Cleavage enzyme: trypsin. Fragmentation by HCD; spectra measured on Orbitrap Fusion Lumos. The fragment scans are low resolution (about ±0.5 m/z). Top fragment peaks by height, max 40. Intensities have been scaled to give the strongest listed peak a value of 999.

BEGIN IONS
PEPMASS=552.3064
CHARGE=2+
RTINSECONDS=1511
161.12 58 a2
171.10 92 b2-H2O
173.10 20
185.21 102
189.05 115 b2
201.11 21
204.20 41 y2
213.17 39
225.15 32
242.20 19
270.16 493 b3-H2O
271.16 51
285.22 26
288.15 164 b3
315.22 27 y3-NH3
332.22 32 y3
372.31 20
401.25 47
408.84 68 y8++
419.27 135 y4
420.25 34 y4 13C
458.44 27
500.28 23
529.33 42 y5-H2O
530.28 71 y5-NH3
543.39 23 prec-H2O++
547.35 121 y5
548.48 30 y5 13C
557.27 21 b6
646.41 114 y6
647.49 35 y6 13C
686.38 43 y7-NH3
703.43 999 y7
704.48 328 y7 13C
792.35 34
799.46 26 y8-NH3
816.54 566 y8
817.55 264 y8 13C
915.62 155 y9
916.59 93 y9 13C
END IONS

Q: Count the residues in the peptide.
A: The peptide is 11 residues long.

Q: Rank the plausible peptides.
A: STVIGVQSQGK
Assignment confidence: confident, 99%

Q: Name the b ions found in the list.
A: b2, b3 and b6.